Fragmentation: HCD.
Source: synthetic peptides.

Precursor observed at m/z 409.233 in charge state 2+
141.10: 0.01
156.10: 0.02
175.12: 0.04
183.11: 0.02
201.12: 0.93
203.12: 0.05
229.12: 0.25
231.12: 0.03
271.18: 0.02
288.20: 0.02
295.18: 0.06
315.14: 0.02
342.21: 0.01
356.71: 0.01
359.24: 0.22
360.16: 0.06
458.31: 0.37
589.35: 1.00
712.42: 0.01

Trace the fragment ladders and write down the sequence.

The precursor, m/z 409.233 with charge state 2+, has neutral mass 816.451 Da.

In the y series, reading runs from the C-terminus and begins at water plus a proton (19.018):
y1 175.12: +156.10 = R
y2 288.20: +113.08 = L/I
y3 359.24: +71.04 = A
y4 458.31: +99.07 = V
y5 589.35: +131.04 = M
Delta mass, final y ion to intact peptide (MH+): 228.11 = possibly D + L/I, or E + V, or M + P (order not shown)

Reading the b ions from the N-terminus, with a proton (1.007) as the start:
b2 229.12: +228.11 = possibly D + L/I, or E + V, or M + P (order not shown)
b3 360.16: +131.04 = M

Result: <228.11>MVALR, incomplete where a mass is shown. Each L may be isoleucine.

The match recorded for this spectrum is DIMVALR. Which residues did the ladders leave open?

DI accounts for the 228.11 gap (calc. 228.111).
The whole peptide comes to 816.453 Da, against 816.451 measured.

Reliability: 0.99
Marked peaks:
175.12  y(1)
201.12  a(2)
203.12  internal MV-CO
229.12  b(2)
231.12  internal MV
271.18  y(2)-NH3
288.20  y(2)
295.18  y(5)(2+)
342.21  y(3)-NH3
359.24  y(3)
360.16  b(3)
458.31  y(4)
589.35  y(5)